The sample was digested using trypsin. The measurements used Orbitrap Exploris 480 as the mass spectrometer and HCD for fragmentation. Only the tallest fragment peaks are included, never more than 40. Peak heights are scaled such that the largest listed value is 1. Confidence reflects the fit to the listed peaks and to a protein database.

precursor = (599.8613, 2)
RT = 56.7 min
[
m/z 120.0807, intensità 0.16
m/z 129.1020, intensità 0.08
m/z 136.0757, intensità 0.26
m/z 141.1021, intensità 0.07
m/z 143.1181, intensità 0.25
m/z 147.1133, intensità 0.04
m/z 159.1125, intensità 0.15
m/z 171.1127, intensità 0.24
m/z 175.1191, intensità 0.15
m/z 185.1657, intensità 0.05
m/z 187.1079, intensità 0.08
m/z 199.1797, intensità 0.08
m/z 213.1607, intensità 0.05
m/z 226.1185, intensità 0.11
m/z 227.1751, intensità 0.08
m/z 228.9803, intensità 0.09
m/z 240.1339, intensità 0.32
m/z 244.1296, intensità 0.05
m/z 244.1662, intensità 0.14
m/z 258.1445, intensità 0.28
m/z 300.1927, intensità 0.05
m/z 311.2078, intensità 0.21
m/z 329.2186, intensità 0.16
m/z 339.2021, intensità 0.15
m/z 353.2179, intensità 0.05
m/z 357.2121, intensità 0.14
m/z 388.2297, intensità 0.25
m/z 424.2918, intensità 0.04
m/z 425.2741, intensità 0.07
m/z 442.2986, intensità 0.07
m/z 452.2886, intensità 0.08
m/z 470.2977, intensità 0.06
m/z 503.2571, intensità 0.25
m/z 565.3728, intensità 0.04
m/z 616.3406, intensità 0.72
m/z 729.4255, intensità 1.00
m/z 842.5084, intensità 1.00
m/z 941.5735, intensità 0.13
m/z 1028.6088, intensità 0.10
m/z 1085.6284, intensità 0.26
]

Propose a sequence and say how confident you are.
LGSVLLLDNVR [secure]

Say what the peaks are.
842.5084: y7
729.4255: y6
616.3406: y5
240.1339: b3-H2O
258.1445: b3
1085.6284: y10
143.1181: a2
503.2571: y4
388.2297: y3
171.1127: b2
329.2186: a4
339.2021: b4-H2O
159.1125: internal SV-CO
175.1191: y1
357.2121: b4
941.5735: y8
226.1185: internal GSV-H2O
1028.6088: y9
187.1079: internal SV
199.1797: internal LL-CO
452.2886: b5-H2O
227.1751: internal LL
442.2986: a5
470.2977: b5
244.1296: internal GSV
185.1657: internal VL-CO
213.1607: internal VL
300.1927: internal SVL
565.3728: b6-H2O

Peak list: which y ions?
y1, y3, y4, y5, y6, y7, y8, y9 and y10.

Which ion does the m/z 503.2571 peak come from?
The peak at m/z 503.2571 comes from y4, that is, the last 4 residues (DNVR), charge 1+.

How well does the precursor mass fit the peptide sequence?
The calculated m/z equals 599.8613; accordingly, the error equals -0.1 ppm.